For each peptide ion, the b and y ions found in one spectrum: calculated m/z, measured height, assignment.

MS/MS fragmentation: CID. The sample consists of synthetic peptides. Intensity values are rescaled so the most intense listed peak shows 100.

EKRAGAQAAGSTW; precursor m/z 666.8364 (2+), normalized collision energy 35
205.097 ... 7 "y1"
258.145 ... 7 "b2"
306.145 ... 43 "y2"
307.174 ... 7 "b6++"
414.246 ... 29 "b3"
442.241 ... 7 "b9++"
450.198 ... 7 "y4"
470.752 ... 4 "b10++"
485.283 ... 29 "b4"
514.268 ... 18 "b11++"
521.235 ... 18 "y5"
538.268 ... 64 "y11++"
542.305 ... 32 "b5"
564.791 ... 57 "b12++"
592.273 ... 29 "y6"
602.315 ... 100 "y12++"
613.342 ... 39 "b6"
741.400 ... 36 "b7"
812.437 ... 57 "b8"
883.474 ... 86 "b9"
919.427 ... 7 "y10"
940.496 ... 39 "b10"
1027.528 ... 36 "b11"
1075.528 ... 21 "y11"
1128.576 ... 11 "b12"

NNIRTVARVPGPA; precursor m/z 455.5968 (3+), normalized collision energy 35
187.108 ... 9 "y2"
229.093 ... 7 "b2"
244.129 ... 1 "y3"
300.167 ... 3 "b5++"
334.198 ... 3 "y7++"
341.182 ... 22 "y4"
342.177 ... 6 "b3"
349.701 ... 15 "b6++"
383.732 ... 16 "y8++"
385.219 ... 13 "b7++"
434.256 ... 16 "y9++"
440.250 ... 13 "y5"
463.270 ... 2 "b8++"
498.278 ... 2 "b4"
512.804 ... 28 "b9++"
561.331 ... 3 "b10++"
568.849 ... 27 "y11++"
589.841 ... 100 "b11++"
596.352 ... 5 "y6"
599.326 ... 6 "b5"
625.870 ... 5 "y12++"
638.368 ... 10 "b12++"
667.389 ... 29 "y7"
698.394 ... 1 "b6"

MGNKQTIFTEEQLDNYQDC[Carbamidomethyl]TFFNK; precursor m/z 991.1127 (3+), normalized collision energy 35
387.202 ... 2 "b7++"
408.224 ... 41 "y3"
431.207 ... 5 "b4"
466.203 ... 2 "y7++"
511.260 ... 7 "b9++"
530.232 ... 5 "y8++"
555.293 ... 39 "y4"
559.266 ... 12 "b5"
575.782 ... 5 "b10++"
611.763 ... 5 "y9++"
640.303 ... 10 "b11++"
656.340 ... 27 "y5"
660.313 ... 15 "b6"
668.785 ... 7 "y10++"
704.332 ... 27 "b12++"
726.298 ... 10 "y11++"
760.874 ... 17 "b13++"
773.397 ... 93 "b7"
782.840 ... 7 "y12++"
816.371 ... 41 "y6"
818.388 ... 44 "b14++"
846.870 ... 15 "y13++"
875.409 ... 32 "b15++"
911.391 ... 15 "y14++"
920.466 ... 56 "b8"
931.398 ... 100 "y7"
956.941 ... 32 "b16++"
975.912 ... 29 "y15++"
1020.970 ... 12 "b17++"
1021.514 ... 37 "b9"
1026.436 ... 22 "y16++"
1059.456 ... 85 "y8"
1078.484 ... 41 "b18++"
1099.970 ... 56 "y17++"
1150.556 ... 32 "b10"
1156.512 ... 7 "y18++"
1158.499 ... 15 "b19++"
1207.036 ... 5 "y19++"
1209.023 ... 15 "b20++"
1222.520 ... 56 "y9"
1271.066 ... 7 "y20++"
1279.599 ... 22 "b11"
1282.557 ... 49 "b21++"
1335.113 ... 5 "y21++"
1336.563 ... 44 "y10"
1356.091 ... 37 "b22++"
1392.135 ... 5 "y22++"
1407.657 ... 17 "b12"
1413.113 ... 39 "b23++"
1451.590 ... 68 "y11"
1520.741 ... 10 "b13"
1564.674 ... 24 "y12"
1635.768 ... 5 "b14"
1692.732 ... 2 "y13"

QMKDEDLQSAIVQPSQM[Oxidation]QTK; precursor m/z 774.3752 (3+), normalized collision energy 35
418.203 ... 13 "y7++"
482.232 ... 8 "y8++"
523.254 ... 5 "y4"
531.766 ... 4 "y9++"
573.758 ... 16 "b10++"
588.308 ... 4 "y10++"
623.827 ... 5 "y11++"
630.300 ... 37 "b11++"
632.271 ... 2 "b5"
651.313 ... 3 "y5"
667.343 ... 4 "y12++"
679.835 ... 45 "b12++"
731.372 ... 5 "y13++"
738.345 ... 8 "y6"
743.864 ... 100 "b13++"
747.298 ... 15 "b6"
792.390 ... 2 "b14++"
835.398 ... 99 "y7"
860.382 ... 3 "b7"
899.936 ... 2 "b16++"
963.456 ... 31 "y8"
973.453 ... 1 "b17++"
988.440 ... 4 "b8"
1037.483 ... 4 "b18++"
1062.525 ... 20 "y9"
1075.472 ... 1 "b9"
1088.006 ... 3 "b19++"
1146.510 ... 4 "b10"
1175.609 ... 4 "y10"
1246.646 ... 2 "y11"
1259.594 ... 5 "b11"
1358.662 ... 5 "b12"
1486.721 ... 3 "b13"

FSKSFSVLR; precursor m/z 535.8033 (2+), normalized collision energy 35
175.119 ... 3 "y1"
235.108 ... 3 "b2"
288.203 ... 3 "y2"
363.203 ... 6 "b3"
387.271 ... 3 "y3"
418.753 ... 55 "y7++"
450.235 ... 9 "b4"
462.269 ... 28 "y8++"
474.303 ... 16 "y4"
597.303 ... 3 "b5"
621.372 ... 37 "y5"
684.335 ... 1 "b6"
708.404 ... 100 "y6"
783.404 ... 2 "b7"
836.499 ... 14 "y7"
896.488 ... 3 "b8"
923.531 ... 3 "y8"

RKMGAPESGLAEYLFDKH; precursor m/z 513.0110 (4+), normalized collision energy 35
156.077 ... 15 "y1"
257.471 ... 1 "b7+++"
272.655 ... 7 "b5++"
273.637 ... 7 "y4++"
284.172 ... 12 "y2"
285.203 ... 4 "b2"
321.181 ... 5 "b6++"
330.179 ... 11 "y5++"
341.503 ... 1 "y8+++"
366.862 ... 2 "b11+++"
379.198 ... 2 "y9+++"
385.703 ... 9 "b7++"
398.205 ... 2 "y10+++"
399.199 ... 11 "y3"
409.877 ... 3 "b12+++"
411.711 ... 49 "y6++"
416.244 ... 2 "b3"
427.215 ... 2 "y11+++"
429.219 ... 5 "b8++"
457.729 ... 5 "b9++"
464.231 ... 3 "b13+++"
470.230 ... 1 "y12+++"
473.265 ... 3 "b4"
476.232 ... 6 "y7++"
501.926 ... 4 "b14+++"
502.581 ... 100 "y13+++"
526.260 ... 2 "y14+++"
544.302 ... 45 "b5"
545.267 ... 14 "y15+++"
546.267 ... 57 "y4"
549.790 ... 20 "b11++"
550.948 ... 15 "b15+++"
568.293 ... 3 "y9++"
589.291 ... 2 "b16+++"
596.803 ... 11 "y10++"
614.311 ... 88 "b12++"
631.989 ... 14 "b17+++"
640.320 ... 23 "y11++"
641.355 ... 29 "b6"
659.351 ... 31 "y5"
695.843 ... 94 "b13++"
704.841 ... 19 "y12++"
752.385 ... 24 "b14++"
753.367 ... 46 "y13++"
770.398 ... 3 "b7"
817.396 ... 1 "y15++"
822.414 ... 12 "y6"
825.919 ... 6 "b15++"
882.917 ... 1 "y16++"
883.433 ... 22 "b16++"
951.457 ... 2 "y7"
1022.494 ... 1 "y8"

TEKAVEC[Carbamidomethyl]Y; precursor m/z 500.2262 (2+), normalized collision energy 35
182.081 ... 53 "y1"
231.098 ... 30 "b2"
342.112 ... 75 "y2"
359.193 ... 10 "b3"
409.689 ... 61 "b7++"
430.230 ... 12 "b4"
449.702 ... 2 "y7++"
471.154 ... 52 "y3"
529.298 ... 89 "b5"
570.223 ... 8 "y4"
641.260 ... 19 "y5"
658.341 ... 80 "b6"
769.355 ... 75 "y6"
818.371 ... 100 "b7"
898.398 ... 2 "y7"

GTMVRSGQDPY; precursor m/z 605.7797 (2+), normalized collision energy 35
182.081 ... 5 "y1"
279.134 ... 69 "y2"
290.117 ... 2 "b3"
389.185 ... 4 "b4"
394.161 ... 22 "y3"
409.203 ... 2 "b8++"
411.691 ... 2 "y7++"
461.225 ... 2 "y8++"
466.716 ... 5 "b9++"
515.243 ... 33 "b10++"
522.219 ... 5 "y4"
526.745 ... 18 "y9++"
545.286 ... 64 "b5"
577.269 ... 5 "y10++"
579.241 ... 12 "y5"
632.318 ... 6 "b6"
666.273 ... 23 "y6"
689.340 ... 7 "b7"
817.398 ... 69 "b8"
822.374 ... 26 "y7"
921.442 ... 14 "y8"
932.425 ... 100 "b9"
1029.478 ... 3 "b10"
1052.483 ... 4 "y9"

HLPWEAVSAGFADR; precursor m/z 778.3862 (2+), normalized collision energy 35
251.150 ... 23 "b2"
362.175 ... 1 "y7++"
460.735 ... 8 "b8++"
508.251 ... 1 "y4"
534.282 ... 2 "b4"
565.273 ... 4 "y5"
633.817 ... 1 "b12++"
636.310 ... 4 "y6"
653.315 ... 18 "y12++"
663.325 ... 5 "b5"
709.857 ... 9 "y13++"
723.342 ... 9 "y7"
734.362 ... 7 "b6"
822.410 ... 3 "y8"
833.430 ... 4 "b7"
893.448 ... 6 "y9"
920.462 ... 2 "b8"
991.500 ... 5 "b9"
1022.490 ... 3 "y10"
1195.589 ... 1 "b11"
1208.569 ... 2 "y11"
1305.622 ... 100 "y12"
1381.654 ... 3 "b13"

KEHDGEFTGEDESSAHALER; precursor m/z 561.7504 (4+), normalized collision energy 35
175.119 ... 5 "y1"
244.645 ... 1 "y4++"
255.619 ... 1 "b4++"
258.145 ... 2 "b2"
261.808 ... 4 "y7+++"
284.130 ... 2 "b5++"
304.162 ... 7 "y2"
313.174 ... 7 "y5++"
333.833 ... 3 "y9+++"
334.482 ... 4 "b9+++"
348.693 ... 11 "y6++"
372.176 ... 2 "y10+++"
377.496 ... 2 "b10+++"
392.209 ... 7 "y7++"
395.204 ... 4 "b3"
415.190 ... 2 "y11+++"
415.839 ... 2 "b11+++"
417.246 ... 10 "y3"
422.185 ... 45 "b7++"
434.197 ... 2 "y12+++"
435.725 ... 33 "y8++"
458.853 ... 7 "b12+++"
467.880 ... 28 "y13+++"
472.709 ... 46 "b8++"
488.283 ... 20 "y4"
500.246 ... 26 "y9++"
501.220 ... 14 "b9++"
510.231 ... 8 "b4"
516.874 ... 22 "b14+++"
540.553 ... 23 "b15+++"
565.741 ... 1 "b10++"
567.252 ... 2 "b5"
578.924 ... 4 "y16+++"
586.240 ... 7 "b16+++"
609.919 ... 5 "b17+++"
617.266 ... 5 "y17+++"
622.281 ... 32 "y11++"
623.255 ... 20 "b11++"
625.342 ... 15 "y5"
647.613 ... 2 "b18+++"
650.792 ... 100 "y12++"
662.952 ... 9 "y18+++"
687.776 ... 10 "b12++"
690.628 ... 5 "b19+++"
696.295 ... 22 "b6"
701.316 ... 75 "y13++"
705.966 ... 8 "y19+++"
731.292 ... 5 "b13++"
774.850 ... 28 "y14++"
783.411 ... 6 "y7"
810.326 ... 4 "b15++"
839.371 ... 3 "y15++"
843.363 ... 14 "b7"
867.882 ... 4 "y16++"
870.443 ... 5 "y8"
878.856 ... 1 "b16++"
925.395 ... 1 "y17++"
944.411 ... 4 "b8"
993.925 ... 4 "y18++"
999.485 ... 1 "y9"
1001.432 ... 1 "b9"

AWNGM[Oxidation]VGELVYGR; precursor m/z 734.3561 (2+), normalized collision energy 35
232.140 ... 11 "y2"
258.124 ... 11 "b2"
372.167 ... 5 "b3"
395.204 ... 95 "y3"
429.188 ... 3 "b4"
446.748 ... 1 "y8++"
494.272 ... 41 "y4"
520.266 ... 1 "y9++"
548.776 ... 12 "y10++"
576.224 ... 9 "b5"
605.798 ... 41 "y11++"
607.356 ... 35 "y5"
675.292 ... 24 "b6"
698.838 ... 10 "y12++"
793.420 ... 100 "y7"
861.356 ... 12 "b8"
892.489 ... 40 "y8"
974.440 ... 16 "b9"
1039.524 ... 12 "y9"
1073.508 ... 54 "b10"
1096.546 ... 41 "y10"
1210.589 ... 41 "y11"
1236.572 ... 22 "b11"
1293.593 ... 5 "b12"

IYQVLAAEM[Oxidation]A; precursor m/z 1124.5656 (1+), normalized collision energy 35
405.213 ... 3 "b3"
437.170 ... 2 "y4"
504.282 ... 4 "b4"
508.207 ... 9 "y5"
617.366 ... 11 "b5"
621.291 ... 8 "y6"
688.403 ... 28 "b6"
720.360 ... 5 "y7"
759.440 ... 44 "b7"
848.418 ... 6 "y8"
888.483 ... 78 "b8"
1035.518 ... 100 "b9"